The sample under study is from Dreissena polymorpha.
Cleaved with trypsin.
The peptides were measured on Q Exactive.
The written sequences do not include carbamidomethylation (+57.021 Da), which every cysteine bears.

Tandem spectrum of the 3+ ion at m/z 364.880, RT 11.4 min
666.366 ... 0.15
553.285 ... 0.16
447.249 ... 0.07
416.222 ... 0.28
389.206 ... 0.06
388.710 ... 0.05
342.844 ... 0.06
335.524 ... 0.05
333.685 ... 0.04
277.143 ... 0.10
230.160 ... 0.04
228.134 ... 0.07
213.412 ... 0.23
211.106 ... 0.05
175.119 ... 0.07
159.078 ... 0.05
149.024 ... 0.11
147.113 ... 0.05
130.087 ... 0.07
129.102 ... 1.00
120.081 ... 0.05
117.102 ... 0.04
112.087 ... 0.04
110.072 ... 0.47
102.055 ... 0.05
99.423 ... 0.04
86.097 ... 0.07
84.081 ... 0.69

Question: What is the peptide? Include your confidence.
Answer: AKVQLHSGPR (0.99)

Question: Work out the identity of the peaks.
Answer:
175.119 y1
416.222 y4
553.285 y5
277.143 y5(2+)
666.366 y6
333.685 y6(2+)
447.249 y8(2+)
388.710 y7-H2O(2+)
389.206 y7-NH3(2+)
84.081 K-NH3 immonium
86.097 L/I immonium
110.072 H immonium
112.087 R-NH3 immonium

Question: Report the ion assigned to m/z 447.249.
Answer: The signal at m/z 447.249 is annotated y8(2+): the last 8 residues (VQLHSGPR), charge 2+.

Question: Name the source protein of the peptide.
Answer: Uncharacterized protein (DPMN_094886, A0A9D4L5H9), residues 504 to 513.

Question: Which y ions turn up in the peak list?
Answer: y1, y4, y5, y6 and y8.